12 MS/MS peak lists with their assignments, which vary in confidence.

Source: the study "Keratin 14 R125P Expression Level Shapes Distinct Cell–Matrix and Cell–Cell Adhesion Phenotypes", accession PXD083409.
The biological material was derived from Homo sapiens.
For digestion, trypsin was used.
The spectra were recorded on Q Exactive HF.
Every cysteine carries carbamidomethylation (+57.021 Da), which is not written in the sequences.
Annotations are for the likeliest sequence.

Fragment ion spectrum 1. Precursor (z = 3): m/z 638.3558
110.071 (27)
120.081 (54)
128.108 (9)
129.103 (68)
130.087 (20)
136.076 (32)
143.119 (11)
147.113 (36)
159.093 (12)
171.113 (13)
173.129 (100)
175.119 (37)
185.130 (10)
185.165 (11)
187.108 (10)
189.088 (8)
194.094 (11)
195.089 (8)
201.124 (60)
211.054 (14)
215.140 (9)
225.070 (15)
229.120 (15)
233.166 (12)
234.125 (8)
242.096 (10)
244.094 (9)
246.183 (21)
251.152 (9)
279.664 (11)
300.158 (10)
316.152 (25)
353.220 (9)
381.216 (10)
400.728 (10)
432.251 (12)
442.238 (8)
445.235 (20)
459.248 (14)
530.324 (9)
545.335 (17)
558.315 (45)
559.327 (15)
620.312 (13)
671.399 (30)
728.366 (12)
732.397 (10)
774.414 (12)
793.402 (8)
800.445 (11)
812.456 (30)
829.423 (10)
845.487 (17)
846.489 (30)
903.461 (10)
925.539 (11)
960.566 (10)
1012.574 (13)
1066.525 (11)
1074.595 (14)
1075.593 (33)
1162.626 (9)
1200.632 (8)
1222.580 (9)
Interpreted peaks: 147.113 (y1 +K), 246.183 (y2 +V), 432.251 (y4 +AD), 545.335 (y5 +L), 812.456 (y8 +D(-h2o)GI), 925.539 (y9 +I), 1012.574 (y10 +S), 195.089 (b2 +GH), 445.235 (b4 +LH), 558.315 (b5 +L), 279.664 (b5^2), 671.399 (b6 +L), 800.445 (b7 +E), 400.728 (b7^2), 129.103 (y1-H2O), 130.087 (y1-NH3), 442.238 (b8-H2O^2), 732.397 (b14-H2O^2), 530.324 (a5), 300.158 (internal-LAD), 381.216 (internal-ID(-h2o)GI), 110.071 (imm. H)
Match: GHLHLLETSID(-h2o)GILADVK 0.85
Elemental formula: C86H141N23O26; Theoretical neutral mass: 1912.0418 Da; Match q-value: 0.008; From protein: Laminin subunit gamma-2 (LAMC2, Q13753); Protein positions: 1154-1171

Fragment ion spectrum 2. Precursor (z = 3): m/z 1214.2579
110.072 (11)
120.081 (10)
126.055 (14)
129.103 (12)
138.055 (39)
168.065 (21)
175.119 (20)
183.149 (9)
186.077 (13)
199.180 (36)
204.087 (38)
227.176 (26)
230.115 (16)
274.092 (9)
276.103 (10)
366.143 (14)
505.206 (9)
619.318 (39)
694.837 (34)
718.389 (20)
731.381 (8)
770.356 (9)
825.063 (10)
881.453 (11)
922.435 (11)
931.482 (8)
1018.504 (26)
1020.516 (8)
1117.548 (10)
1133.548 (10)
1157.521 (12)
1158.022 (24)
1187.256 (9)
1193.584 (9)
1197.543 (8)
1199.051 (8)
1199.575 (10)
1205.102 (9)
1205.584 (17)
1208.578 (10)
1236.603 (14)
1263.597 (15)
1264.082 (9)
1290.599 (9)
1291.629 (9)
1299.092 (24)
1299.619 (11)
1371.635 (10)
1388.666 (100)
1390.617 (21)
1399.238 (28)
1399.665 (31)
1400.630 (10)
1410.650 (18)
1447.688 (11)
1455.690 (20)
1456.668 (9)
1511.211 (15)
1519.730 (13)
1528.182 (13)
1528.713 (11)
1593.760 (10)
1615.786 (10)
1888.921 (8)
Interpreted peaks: 619.318 (y6), 718.389 (y7 +V), 881.453 (y8 +Y), 1018.504 (y9 +H), 1133.548 (y10 +D), 1291.629 (y12 +AS), 1388.666 (y13 +P), 694.837 (y13^2), 1615.786 (y15 +NI), 1199.051 (y23^2), 1263.597 (y24^2 +E), 1299.092 (y25^2 +A), 1455.690 (y28^2 +LSL), 1519.730 (y29^2 +Q), 227.176 (b2 +LI), 731.381 (b6), 931.482 (b8 +LS), 129.103 (y1-H2O), 1371.635 (y13-NH3), 1290.599 (y25-NH3^2), 1390.617 (y27-NH3^2), 1511.211 (y29-NH3^2), 199.180 (a2), 1208.578 (p-NH3^3), 230.115 (internal-TQ), 276.103 (internal-QM(ox)), 505.206 (internal-TQM(ox)Q), 110.072 (imm. H), 120.081 (imm. F)
Match: LITQM(ox)QLSLAESEASLGNTNIPASDHYVGPNGFK, carrying a sodium ion in place of a proton (+21.982 Da) at an undetermined site 0.40

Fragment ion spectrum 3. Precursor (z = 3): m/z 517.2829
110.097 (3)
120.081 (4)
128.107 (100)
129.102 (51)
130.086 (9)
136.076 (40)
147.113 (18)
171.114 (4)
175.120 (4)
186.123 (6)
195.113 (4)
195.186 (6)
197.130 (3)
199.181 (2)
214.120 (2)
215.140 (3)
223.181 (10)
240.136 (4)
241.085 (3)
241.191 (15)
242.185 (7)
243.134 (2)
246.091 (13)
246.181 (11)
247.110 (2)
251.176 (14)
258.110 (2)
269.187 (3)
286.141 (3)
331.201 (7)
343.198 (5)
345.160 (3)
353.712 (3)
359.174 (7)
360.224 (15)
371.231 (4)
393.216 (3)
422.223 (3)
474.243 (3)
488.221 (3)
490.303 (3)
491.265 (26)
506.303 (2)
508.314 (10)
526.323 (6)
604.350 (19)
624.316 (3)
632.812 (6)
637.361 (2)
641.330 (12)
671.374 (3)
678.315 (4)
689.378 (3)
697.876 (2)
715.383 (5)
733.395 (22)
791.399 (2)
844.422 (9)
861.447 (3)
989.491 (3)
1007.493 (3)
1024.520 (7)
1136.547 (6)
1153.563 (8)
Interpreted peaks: 147.113 (y1 +K), 246.181 (y2 +V), 360.224 (y3 +N), 491.265 (y4 +M), 604.350 (y5 +L), 733.395 (y6 +E), 861.447 (y7 +Q), 1024.520 (y8 +Y), 1153.563 (y9 +E), 641.330 (y10^2 +K), 697.876 (y11^2 +L), 269.187 (b2 +(ac)-LL), 526.323 (b4 +KE), 689.378 (b5 +Y), 129.102 (y1-H2O), 130.086 (y1-NH3), 343.198 (y3-NH3), 474.243 (y4-NH3), 715.383 (y6-H2O), 844.422 (y7-NH3), 422.223 (y7-H2O^2), 1007.493 (y8-NH3), 1136.547 (y9-NH3), 632.812 (y10-NH3^2), 251.176 (b2-H2O), 508.314 (b4-H2O), 671.374 (b5-H2O), 128.107 (a1), 241.191 (a2), 186.123 (internal-NV-CO), 214.120 (internal-NV), 215.140 (internal-EL-CO), 242.185 (internal-LK), 243.134 (internal-EL), 246.091 (internal-MN), 258.110 (internal-QE), 345.160 (internal-MNV), 359.174 (internal-LMN), 371.231 (internal-LKE), 488.221 (internal-ELMN), 136.076 (imm. Y)
Match: (ac)-LLKEYQELMNVK 0.90
Elemental formula: C70H116N16O21S; Theoretical neutral mass: 1548.8222 Da; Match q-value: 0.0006

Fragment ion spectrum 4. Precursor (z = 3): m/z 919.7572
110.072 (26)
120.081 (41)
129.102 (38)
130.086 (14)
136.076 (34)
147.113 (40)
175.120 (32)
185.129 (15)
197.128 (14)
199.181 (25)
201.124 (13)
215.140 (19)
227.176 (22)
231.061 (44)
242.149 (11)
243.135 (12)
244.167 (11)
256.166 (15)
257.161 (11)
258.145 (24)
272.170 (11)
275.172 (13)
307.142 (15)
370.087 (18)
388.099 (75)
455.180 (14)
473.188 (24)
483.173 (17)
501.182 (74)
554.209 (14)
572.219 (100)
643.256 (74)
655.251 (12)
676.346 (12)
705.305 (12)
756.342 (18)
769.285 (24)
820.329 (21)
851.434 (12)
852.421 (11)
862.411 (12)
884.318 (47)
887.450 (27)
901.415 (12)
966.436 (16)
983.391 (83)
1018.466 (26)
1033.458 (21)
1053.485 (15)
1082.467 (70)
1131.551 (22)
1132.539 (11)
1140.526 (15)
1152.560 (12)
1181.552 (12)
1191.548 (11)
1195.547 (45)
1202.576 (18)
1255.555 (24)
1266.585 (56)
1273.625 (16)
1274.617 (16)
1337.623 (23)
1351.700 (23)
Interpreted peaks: 147.113 (y1 +K), 275.172 (y2 +Q), 851.434 (y7), 1053.485 (y9 +SN(deam)), 1140.526 (y10 +S), 1255.555 (y11 +D), 227.176 (b2 +LL), 1033.458 (b9), 129.102 (y1-H2O), 130.086 (y1-NH3), 257.161 (y2-H2O), 258.145 (y2-NH3), 1191.548 (y11-CH4SO), 199.181 (a2), 120.081 (imm. F)
Match: LLEDGEDFNLGDALDSSN(deam)SM(ox)QTIQK 0.75 or LLEDGEDFNLGDALDSSNSM(ox)Q(deam)TIQK 0.10
From protein: Keratin, type I cytoskeletal 18 (KRT18, P05783); Protein positions: 383-407

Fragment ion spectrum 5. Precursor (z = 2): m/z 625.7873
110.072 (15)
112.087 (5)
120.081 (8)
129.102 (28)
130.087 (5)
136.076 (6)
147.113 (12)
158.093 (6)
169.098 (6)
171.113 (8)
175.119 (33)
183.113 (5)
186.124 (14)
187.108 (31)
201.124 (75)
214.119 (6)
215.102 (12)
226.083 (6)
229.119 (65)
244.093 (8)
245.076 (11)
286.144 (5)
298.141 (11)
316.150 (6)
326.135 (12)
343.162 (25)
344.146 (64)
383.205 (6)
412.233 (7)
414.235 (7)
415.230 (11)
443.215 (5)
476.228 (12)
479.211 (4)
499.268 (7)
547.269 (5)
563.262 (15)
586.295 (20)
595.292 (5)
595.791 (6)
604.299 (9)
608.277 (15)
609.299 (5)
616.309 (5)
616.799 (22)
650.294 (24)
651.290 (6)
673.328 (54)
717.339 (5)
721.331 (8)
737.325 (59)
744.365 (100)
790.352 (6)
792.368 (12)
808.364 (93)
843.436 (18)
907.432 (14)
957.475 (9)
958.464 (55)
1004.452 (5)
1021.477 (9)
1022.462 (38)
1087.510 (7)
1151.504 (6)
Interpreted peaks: 175.119 (y1 +R), 476.228 (y4 +GPM(ox)), 563.262 (y5 +S), 650.294 (y6 +S), 737.325 (y7 +S), 808.364 (y8 +A), 907.432 (y9 +V), 1022.462 (y10 +N(deam)), 1151.504 (y11 +E), 229.119 (b2 +VE), 344.146 (b3 +N(deam)), 443.215 (b4 +V), 158.093 (y1-NH3), 412.233 (y4-CH4SO), 586.295 (y6-CH4SO), 673.328 (y7-CH4SO), 744.365 (y8-CH4SO), 790.352 (y8-H2O), 843.436 (y9-CH4SO), 958.464 (y10-CH4SO), 1004.452 (y10-H2O), 1087.510 (y11-CH4SO), 326.135 (b3-H2O), 201.124 (a2), 316.150 (a3), 171.113 (internal-VA), 187.108 (internal-N(deam)V-CO), 215.102 (internal-N(deam)V), 245.076 (internal-EN(deam)), 112.087 (imm. R-NH3)
Match: VEN(deam)VASSSGPM(ox)R 0.85 or VEN(deam)VASSSGP(ox)MR 0.15
Elemental formula: C49H83N15O21S; Theoretical neutral mass: 1249.5609 Da; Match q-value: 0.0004; From protein: Laminin subunit beta-3 (LAMB3, Q13751); Protein positions: 82-93

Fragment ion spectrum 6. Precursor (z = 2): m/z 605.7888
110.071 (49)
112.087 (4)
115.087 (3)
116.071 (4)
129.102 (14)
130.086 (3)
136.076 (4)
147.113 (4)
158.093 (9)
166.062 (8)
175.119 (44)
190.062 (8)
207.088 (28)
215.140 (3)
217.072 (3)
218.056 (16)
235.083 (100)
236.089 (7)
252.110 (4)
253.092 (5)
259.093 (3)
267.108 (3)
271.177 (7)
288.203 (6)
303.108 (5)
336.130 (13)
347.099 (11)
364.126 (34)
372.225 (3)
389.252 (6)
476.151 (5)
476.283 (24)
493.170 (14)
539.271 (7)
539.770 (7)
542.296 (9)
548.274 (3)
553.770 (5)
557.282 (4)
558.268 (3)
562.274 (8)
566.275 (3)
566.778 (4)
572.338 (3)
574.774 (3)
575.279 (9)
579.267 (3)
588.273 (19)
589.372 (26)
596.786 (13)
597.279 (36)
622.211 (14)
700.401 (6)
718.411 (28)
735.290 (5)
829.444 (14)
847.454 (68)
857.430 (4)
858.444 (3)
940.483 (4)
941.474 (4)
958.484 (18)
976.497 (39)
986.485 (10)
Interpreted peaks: 175.119 (y1 +R), 288.203 (y2 +L), 389.252 (y3 +T), 476.283 (y4 +S), 589.372 (y5 +I), 718.411 (y6 +E), 847.454 (y7 +E), 976.497 (y8 +E), 557.282 (y9^2 +H), 235.083 (b2 +N(-nh3)H), 364.126 (b3 +E), 493.170 (b4 +E), 622.211 (b5 +E), 735.290 (b6 +I), 158.093 (y1-NH3), 271.177 (y2-NH3), 372.225 (y3-NH3), 572.338 (y5-NH3), 700.401 (y6-H2O), 829.444 (y7-H2O), 958.484 (y8-H2O), 548.274 (y9-H2O^2), 217.072 (b2-H2O), 218.056 (b2-NH3), 347.099 (b3-NH3), 207.088 (a2), 336.130 (a3), 596.786 (p-H2O^2), 597.279 (p-NH3^2), 215.140 (internal-TL), 259.093 (internal-EE), 267.108 (internal-HE), 110.071 (imm. H), 112.087 (imm. R-NH3)
Match: N(-nh3)HEEEISTLR 0.90
Elemental formula: C50H79N15O20; Theoretical neutral mass: 1209.5626 Da; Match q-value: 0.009; From protein: Keratin, type I cytoskeletal 19 (KRT19, P08727); Protein positions: 217-226

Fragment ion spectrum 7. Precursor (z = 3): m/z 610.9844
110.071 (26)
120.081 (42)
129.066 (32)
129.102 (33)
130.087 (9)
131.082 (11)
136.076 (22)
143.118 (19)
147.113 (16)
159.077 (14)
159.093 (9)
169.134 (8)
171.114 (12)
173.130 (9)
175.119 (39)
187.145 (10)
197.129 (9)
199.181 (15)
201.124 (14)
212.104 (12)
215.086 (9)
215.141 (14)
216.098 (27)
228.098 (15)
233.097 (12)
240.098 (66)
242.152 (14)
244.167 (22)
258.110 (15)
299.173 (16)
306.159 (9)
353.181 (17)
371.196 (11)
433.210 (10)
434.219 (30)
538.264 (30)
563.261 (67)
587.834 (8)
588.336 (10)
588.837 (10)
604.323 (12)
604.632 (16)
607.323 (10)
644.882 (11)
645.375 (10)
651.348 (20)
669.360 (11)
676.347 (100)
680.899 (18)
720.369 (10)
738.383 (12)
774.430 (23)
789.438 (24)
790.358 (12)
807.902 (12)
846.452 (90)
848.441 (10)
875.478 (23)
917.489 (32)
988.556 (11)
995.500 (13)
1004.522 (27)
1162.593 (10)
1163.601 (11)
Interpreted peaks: 175.119 (y1 +R), 306.159 (y2 +M), 434.219 (y3 +Q), 563.261 (y4 +E), 676.347 (y5 +L), 789.438 (y6 +L), 846.452 (y7 +G), 917.489 (y8 +A), 1004.522 (y9 +S), 1162.593 (y11 +SA), 258.110 (b2 +(ac)-SQ), 371.196 (b3 +L), 669.360 (b6 +QGL), 240.098 (b2-H2O), 353.181 (b3-H2O), 538.264 (b5-H2O), 651.348 (b6-H2O), 738.383 (b7-H2O), 129.066 (internal-AG), 131.082 (internal-SA-CO), 143.118 (internal-GL-CO), 159.077 (internal-SA), 171.114 (internal-GL), 173.130 (internal-LS-CO), 201.124 (internal-LS), 216.098 (internal-SAG), 242.152 (internal-QL), 299.173 (internal-LQG), 1163.601 (y11 13C)
Match: (ac)-SQLQGLSASAGLLEQMR 0.85
Elemental formula: C76H131N23O27S; Theoretical neutral mass: 1829.9305 Da; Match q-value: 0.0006; From protein: Laminin subunit alpha-3 (LAMA3, Q16787); Protein positions: 1845-1861

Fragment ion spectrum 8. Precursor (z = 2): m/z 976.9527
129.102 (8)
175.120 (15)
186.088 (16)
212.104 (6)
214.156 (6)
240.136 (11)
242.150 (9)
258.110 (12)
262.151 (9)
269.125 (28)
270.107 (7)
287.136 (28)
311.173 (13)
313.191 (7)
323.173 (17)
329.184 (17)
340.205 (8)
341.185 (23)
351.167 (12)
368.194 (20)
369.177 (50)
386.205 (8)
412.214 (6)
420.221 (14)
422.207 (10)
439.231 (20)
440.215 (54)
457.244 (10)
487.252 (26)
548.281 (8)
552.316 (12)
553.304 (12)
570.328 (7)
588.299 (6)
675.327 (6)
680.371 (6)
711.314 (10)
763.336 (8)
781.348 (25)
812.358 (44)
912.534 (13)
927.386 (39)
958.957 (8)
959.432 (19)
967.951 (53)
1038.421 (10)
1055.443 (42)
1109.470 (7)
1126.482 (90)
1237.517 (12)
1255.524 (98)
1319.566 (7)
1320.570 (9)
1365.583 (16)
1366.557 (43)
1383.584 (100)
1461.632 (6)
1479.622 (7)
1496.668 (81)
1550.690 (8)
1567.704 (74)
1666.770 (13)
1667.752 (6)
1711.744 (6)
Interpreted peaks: 175.120 (y1 +R), 262.151 (y2 +S), 420.221 (y4 +GT), 548.281 (y5 +Q), 711.314 (y6 +M(diox)), 812.358 (y7 +T), 927.386 (y8 +D), 1055.443 (y9 +Q), 1126.482 (y10 +A), 1255.524 (y11 +E), 1383.584 (y12 +Q), 1496.668 (y13 +L), 1567.704 (y14 +A), 1666.770 (y15 +V), 186.088 (b2 +QG), 287.136 (b3 +T), 386.205 (b4 +V), 457.244 (b5 +A), 570.328 (b6 +L), 1038.421 (y9-NH3), 1237.517 (y11-H2O), 1365.583 (y12-H2O), 1366.557 (y12-NH3), 1550.690 (y14-NH3), 269.125 (b3-H2O), 270.107 (b3-NH3), 368.194 (b4-H2O), 369.177 (b4-NH3), 439.231 (b5-H2O), 440.215 (b5-NH3), 552.316 (b6-H2O), 553.304 (b6-NH3), 680.371 (b7-H2O), 967.951 (p-H2O^2), 214.156 (internal-LQ-CO), 242.150 (internal-LQ), 258.110 (internal-QE), 329.184 (internal-GTVA)
Match: QGTVALQEAQDTM(diox)QGTSR 0.90
Elemental formula: C76H129N25O33S; Theoretical neutral mass: 1951.8905 Da; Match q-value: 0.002; From protein: Laminin subunit beta-3 (LAMB3, Q13751); Protein positions: 989-1006

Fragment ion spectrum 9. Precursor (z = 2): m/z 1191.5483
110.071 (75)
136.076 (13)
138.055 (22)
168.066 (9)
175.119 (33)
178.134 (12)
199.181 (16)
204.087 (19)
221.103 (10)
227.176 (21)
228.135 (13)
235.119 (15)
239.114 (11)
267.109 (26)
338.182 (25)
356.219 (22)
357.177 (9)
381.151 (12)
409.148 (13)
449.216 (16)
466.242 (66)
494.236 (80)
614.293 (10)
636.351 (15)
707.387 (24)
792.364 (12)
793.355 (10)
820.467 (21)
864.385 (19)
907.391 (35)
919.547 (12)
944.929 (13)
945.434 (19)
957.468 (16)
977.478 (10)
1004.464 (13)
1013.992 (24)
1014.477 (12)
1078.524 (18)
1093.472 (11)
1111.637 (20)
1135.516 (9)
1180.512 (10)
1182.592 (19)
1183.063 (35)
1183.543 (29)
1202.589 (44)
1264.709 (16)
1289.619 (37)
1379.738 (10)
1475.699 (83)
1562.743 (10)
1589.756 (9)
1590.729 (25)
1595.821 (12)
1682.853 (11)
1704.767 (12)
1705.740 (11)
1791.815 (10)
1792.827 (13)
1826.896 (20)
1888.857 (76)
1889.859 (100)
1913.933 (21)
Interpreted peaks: 175.119 (y1 +R), 338.182 (y2 +Y), 614.293 (y4 +FE), 864.385 (y6 +SY), 977.478 (y7 +L), 1202.589 (y9 +PQ), 1289.619 (y10 +S), 1475.699 (y11 +W), 1590.729 (y12 +N(deam)), 1704.767 (y13 +N), 1791.815 (y14 +S), 1888.857 (y15 +P), 944.929 (y15^2), 228.135 (b2 +LN), 357.177 (b3 +E), 494.236 (b4 +H), 792.364 (b7 +PSN), 907.391 (b8 +N(deam)), 1093.472 (b9 +W), 1180.512 (b10 +S), 449.216 (y3-H2O), 1004.464 (y16-H2O^2), 466.242 (a4), 235.119 (internal-HP), 239.114 (internal-EH-CO), 267.109 (internal-EH), 381.151 (internal-NEH), 110.071 (imm. H), 136.076 (imm. Y), 945.434 (y15^2 13C), 1792.827 (y14 13C), 1889.859 (y15 13C)
Match: LNEHPSNN(deam)WSPQLSYFEYR 0.95 or LNEHPSN(deam)NWSPQLSYFEYR 0.05
Elemental formula: C108H148N28O34; Theoretical neutral mass: 2381.0713 Da; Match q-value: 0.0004; From protein: Laminin subunit gamma-2 (LAMC2, Q13753); Protein positions: 319-337

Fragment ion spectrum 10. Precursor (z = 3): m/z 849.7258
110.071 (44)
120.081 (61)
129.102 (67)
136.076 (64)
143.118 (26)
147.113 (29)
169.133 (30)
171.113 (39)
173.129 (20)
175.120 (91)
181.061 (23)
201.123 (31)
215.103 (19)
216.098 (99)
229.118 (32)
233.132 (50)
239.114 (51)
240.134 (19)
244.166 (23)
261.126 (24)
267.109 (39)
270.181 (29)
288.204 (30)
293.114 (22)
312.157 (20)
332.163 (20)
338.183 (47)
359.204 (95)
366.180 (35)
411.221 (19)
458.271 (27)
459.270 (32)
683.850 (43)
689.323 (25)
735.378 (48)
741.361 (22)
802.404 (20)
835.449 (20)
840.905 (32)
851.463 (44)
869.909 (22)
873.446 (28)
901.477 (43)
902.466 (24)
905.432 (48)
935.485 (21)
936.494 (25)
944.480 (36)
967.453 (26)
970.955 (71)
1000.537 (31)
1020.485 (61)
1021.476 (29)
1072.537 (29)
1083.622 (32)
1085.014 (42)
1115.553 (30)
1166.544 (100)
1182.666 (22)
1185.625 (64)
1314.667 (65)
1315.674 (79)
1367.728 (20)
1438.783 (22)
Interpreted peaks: 175.120 (y1 +R), 683.850 (y11^2), 741.361 (y12^2 +N(deam)), 869.909 (y14^2 +EQ), 905.432 (y15^2 +A), 970.955 (y16^2 +M), 1020.485 (y17^2 +V), 1085.014 (y18^2 +E), 1166.544 (y19^2 +Y), 216.098 (b2 +SQ), 120.081 (imm. F), 136.076 (imm. Y)
Match: SQYEVMAEQN(deam)RKDAEAWFTSR 0.98
Elemental formula: C109H163N31O38S; Theoretical neutral mass: 2546.1496 Da; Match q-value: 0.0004; From protein: Keratin, type I cytoskeletal 19 (KRT19, P08727); Protein positions: 254-274

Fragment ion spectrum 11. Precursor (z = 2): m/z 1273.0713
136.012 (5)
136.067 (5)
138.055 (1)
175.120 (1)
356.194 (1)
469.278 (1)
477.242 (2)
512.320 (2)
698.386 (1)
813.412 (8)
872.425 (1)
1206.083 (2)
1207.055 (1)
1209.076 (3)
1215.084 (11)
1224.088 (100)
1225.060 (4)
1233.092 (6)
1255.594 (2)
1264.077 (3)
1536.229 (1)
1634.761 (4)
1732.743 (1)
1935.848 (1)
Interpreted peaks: 175.120 (y1 +R), 477.242 (y4 +QSS), 1732.743 (y16), 512.320 (b4), 698.386 (b6 +GE), 813.412 (b7 +D), 1634.761 (y16-H3PO4), 1935.848 (y19-H3PO4), 1224.088 (p-H3PO4^2), 1264.077 (p-H2O^2)
Match: RLLEGEDAHLS(ph)SSQFSSGSQSSR 0.10 or RLLEGEDAHLSSS(ph)QFSSGSQSSR 0.10 or RLLEGEDAHLSSSQFSSGS(ph)QSSR 0.10 or RLLEGEDAHLSSSQFSS(ph)GSQSSR 0.10

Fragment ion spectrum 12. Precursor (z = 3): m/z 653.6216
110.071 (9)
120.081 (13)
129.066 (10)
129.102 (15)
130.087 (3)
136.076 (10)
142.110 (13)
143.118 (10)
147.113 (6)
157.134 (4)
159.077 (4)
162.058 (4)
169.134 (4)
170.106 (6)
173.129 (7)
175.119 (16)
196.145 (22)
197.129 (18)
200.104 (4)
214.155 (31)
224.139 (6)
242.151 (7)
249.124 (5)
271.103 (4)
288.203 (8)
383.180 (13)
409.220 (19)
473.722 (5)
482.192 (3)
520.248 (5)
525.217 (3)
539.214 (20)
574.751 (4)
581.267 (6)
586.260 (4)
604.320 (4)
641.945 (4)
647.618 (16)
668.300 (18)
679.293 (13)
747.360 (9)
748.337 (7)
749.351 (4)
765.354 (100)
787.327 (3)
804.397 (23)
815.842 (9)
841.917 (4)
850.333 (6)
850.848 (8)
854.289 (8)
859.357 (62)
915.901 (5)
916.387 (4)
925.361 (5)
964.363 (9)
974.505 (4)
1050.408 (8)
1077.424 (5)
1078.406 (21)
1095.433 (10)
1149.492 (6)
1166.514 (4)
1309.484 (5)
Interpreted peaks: none
Match: no peptide assigned